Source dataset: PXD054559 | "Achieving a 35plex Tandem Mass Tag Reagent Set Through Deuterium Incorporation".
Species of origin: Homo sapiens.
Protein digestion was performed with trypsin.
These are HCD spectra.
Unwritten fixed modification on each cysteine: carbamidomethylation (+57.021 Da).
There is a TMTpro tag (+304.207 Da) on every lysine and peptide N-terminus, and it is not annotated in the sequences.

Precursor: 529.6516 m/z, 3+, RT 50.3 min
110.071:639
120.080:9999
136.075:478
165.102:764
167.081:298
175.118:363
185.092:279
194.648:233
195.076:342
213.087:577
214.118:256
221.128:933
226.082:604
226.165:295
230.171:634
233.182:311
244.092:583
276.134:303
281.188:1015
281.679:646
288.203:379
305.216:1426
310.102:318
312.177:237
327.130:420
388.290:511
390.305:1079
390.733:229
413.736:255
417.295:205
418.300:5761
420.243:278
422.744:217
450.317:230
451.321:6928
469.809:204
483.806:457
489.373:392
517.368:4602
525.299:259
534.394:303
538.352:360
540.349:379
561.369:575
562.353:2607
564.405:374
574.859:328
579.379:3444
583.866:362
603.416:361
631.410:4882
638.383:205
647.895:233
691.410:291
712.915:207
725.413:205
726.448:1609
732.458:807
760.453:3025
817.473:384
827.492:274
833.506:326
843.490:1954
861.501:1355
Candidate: LVNETFQK 99%
Modified residues: only the fixed ones; Molecular formula: C60[13C]14H121N13[15N]4O20; Calculated mass: 1585.9325 Da; Precursor error: +0.3 ppm; Bonds covered: 7 of 7; Protein match: Nipped-B-like protein (NIPBL, Q6KC79)
Interpreted peaks: 451.321: y1; 226.165: y1++; 579.379: y2; 726.448: y3; 827.492: y4; 418.300: b1; 517.368: b2; 631.410: b3; 760.453: b4; 861.501: b5; 561.369: y2-H2O; 562.353: y2-NH3; 281.679: y2-NH3++; 843.490: b5-H2O; 390.305: a1; 489.373: a2; 603.416: a3; 732.458: a4; 833.506: a5; 214.118: int VN; 226.082: int NE-H2O; 244.092: int NE; 276.134: int FQ; 120.080: Imm-F; 305.216: whole tag